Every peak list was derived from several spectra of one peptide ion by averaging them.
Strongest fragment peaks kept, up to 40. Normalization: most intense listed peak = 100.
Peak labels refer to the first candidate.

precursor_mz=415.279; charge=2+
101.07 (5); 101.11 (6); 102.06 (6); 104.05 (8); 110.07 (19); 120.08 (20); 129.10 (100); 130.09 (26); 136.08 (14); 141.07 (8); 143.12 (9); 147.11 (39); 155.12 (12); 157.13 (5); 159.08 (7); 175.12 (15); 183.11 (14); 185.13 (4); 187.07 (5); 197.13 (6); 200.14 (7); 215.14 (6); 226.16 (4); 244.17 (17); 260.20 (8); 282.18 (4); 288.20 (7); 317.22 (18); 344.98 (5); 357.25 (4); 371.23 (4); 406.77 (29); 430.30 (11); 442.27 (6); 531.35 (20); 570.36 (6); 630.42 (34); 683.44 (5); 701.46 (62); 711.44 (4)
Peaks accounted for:
* 101.11 = a1
* 129.10 = y1-H2O
* 130.09 = y1-NH3
* 147.11 = y1
* 183.11 = b2-NH3
* 197.13 = int TL-H2O
* 200.14 = b2
* 215.14 = int TL
* 260.20 = y2
* 282.18 = b3-NH3
* 317.22 = y3
* 371.23 = int VTLG
* 406.77 = precursor-NH3++
* 430.30 = y4
* 531.35 = y5
* 570.36 = b6
* 630.42 = y6
* 683.44 = b7
* 701.46 = y7
Proposed sequence: KAVTLGLK
Conf.: firm
Other contenders: none
Modified residues: none
Share of listed intensity explained: 69%
Bonds covered: 7 of 7
Protein match: Aconitate hydratase A (acnA, P25516)
Residues: 453-460
Taxon: Escherichia coli

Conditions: Source species: Escherichia coli. Fragmentation used: HCD.